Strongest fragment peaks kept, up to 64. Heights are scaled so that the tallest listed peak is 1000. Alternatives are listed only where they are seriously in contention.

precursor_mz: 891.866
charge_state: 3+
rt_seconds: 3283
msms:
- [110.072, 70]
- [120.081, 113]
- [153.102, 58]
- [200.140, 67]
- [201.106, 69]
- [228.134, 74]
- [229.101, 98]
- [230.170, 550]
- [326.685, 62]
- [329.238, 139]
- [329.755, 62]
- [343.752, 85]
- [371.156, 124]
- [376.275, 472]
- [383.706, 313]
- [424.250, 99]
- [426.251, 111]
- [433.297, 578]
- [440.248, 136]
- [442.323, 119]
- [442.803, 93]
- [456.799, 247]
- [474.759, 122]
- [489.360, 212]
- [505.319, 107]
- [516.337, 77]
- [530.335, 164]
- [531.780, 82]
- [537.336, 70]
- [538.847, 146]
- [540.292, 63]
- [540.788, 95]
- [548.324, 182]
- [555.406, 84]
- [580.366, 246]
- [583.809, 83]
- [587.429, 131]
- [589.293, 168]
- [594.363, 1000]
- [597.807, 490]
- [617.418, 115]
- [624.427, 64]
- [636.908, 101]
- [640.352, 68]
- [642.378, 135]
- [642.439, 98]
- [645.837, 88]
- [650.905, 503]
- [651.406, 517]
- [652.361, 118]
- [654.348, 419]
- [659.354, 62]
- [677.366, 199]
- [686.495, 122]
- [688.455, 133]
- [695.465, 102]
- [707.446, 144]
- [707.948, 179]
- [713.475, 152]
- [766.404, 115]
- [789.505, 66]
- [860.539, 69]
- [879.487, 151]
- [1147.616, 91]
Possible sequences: {"[TMT6plex]-K[TMT6plex]VPEFQLLIGDDATAQLK[TMT6plex]": "99%"}
Mods: a TMT 6/10/11-plex tag on the N-terminus, a TMT 6/10/11-plex tag on K1 and a TMT 6/10/11-plex tag on K18 | Theoretical neutral mass: 2672.5721 Da | Explained intensity: 44% | Protein: Mannose-6-phosphate isomerase (Mpi, Q924M7) | Location: 163-180 | Measured neutral mass: 2672.576 Da | Order not shown by the fragments: P3-E4, G10-D12
Fragment assignments: 120.081 [imm(F)]; 230.170 [intact tag]; 343.752 [b2++]; 376.275 [y1+]; 456.799 [b4++]; 489.360 [y2+]; 530.335 [b5++]; 587.429 [b1+]; 594.363 [b6++]; 617.418 [y3+]; 650.905 [b7++]; 651.406 [b7++ 13C]; 686.495 [b2+]; 688.455 [y4+]; 707.446 [b8++]; 707.948 [b8++ 13C]; 789.505 [y5+]; 860.539 [y6+]; 1147.616 [y9+]

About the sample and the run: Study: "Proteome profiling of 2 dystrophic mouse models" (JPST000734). This sample is of Mus musculus origin. The sample: strain: C57BL/6 background; material: tibialis anterior muscle; health: mixed: healthy and Duchenne muscular dystrophy models; multiplexed genotypes: wild type, mdx, mdx52 (3 mice each); fraction: IEF fraction 52. Proteolytic enzyme: trypsin. Mass spectrometer Q Exactive, fragmentation HCD.